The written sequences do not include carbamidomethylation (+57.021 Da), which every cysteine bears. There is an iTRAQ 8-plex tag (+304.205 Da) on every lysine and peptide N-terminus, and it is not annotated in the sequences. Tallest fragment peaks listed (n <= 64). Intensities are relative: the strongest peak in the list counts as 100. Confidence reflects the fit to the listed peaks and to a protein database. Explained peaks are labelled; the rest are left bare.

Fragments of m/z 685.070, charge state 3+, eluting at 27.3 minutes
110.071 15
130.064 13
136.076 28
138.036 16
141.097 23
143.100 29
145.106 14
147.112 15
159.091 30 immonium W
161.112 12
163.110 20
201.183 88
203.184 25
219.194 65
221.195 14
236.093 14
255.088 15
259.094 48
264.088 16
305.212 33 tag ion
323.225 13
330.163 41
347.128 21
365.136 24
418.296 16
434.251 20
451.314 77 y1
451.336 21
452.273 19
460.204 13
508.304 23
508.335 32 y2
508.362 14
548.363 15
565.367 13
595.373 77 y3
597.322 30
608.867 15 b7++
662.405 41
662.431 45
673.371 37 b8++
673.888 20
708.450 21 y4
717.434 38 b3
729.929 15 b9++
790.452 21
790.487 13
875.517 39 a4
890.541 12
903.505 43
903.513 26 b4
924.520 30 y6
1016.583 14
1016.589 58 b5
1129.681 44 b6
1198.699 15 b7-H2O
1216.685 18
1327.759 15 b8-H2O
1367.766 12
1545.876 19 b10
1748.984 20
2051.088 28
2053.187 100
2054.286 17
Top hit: RQQWLLSELSGK
Match confidence: almost certain
Modifications: only the fixed ones
Theoretical neutral mass: 2052.1941 Da
Explained intensity: 35%
Bonds covered: 9 of 11

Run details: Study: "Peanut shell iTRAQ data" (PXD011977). The sample was prepared from Arachis hypogaea. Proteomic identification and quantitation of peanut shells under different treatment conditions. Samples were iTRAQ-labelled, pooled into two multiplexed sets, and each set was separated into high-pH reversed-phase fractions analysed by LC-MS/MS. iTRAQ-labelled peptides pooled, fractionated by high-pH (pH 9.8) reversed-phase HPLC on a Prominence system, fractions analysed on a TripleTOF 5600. Experimental condition: run type: fraction series; material: shell; extract: high-pH reversed-phase peptide fraction; itraq channels: mixed treatment conditions. Proteins were subjected to digestion with trypsin. The data come from TripleTOF 5600.